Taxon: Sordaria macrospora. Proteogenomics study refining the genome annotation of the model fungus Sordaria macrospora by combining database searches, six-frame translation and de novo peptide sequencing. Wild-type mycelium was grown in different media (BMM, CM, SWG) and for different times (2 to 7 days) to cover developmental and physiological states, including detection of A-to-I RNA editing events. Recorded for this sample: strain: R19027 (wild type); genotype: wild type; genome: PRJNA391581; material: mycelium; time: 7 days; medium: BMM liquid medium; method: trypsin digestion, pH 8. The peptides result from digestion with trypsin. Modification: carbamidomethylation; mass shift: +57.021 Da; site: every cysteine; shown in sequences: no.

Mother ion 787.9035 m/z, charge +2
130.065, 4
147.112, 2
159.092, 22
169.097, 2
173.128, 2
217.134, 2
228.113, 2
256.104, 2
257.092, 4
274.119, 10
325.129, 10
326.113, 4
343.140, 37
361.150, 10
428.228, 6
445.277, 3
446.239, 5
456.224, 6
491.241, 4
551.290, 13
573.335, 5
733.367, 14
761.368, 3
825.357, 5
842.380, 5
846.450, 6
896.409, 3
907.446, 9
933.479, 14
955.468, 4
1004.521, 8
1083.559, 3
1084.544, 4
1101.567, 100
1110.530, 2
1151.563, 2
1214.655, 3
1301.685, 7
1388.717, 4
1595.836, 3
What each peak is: y1 (147.112), y4 (445.277), y6 (573.335), y7 (733.367), y8 (846.450), y9 (933.479), y10 (1004.521), y11 (1101.567), y11^2 (551.290), y12 (1214.655), y13 (1301.685), y14 (1388.717), b2 (274.119), b3 (361.150), y11-18 (1083.559), y11-17 (1084.544), b2-18 (256.104), b3-18 (343.140), b4-18 (456.224), int(PA) (169.097), imm(W) (159.092)
ID: WSSLPASICGANALK
Est. probability: 99%
Mods: only the fixed ones
Formula: C69H111N19O21S
Precursor error: +0.1 ppm
Bond coverage: 11 of 14
Protein match: Uncharacterized protein (SMACR_01469, A0A8S8ZTA1)
Protein positions: 294-308
Measured neutral mass: 1573.792 Da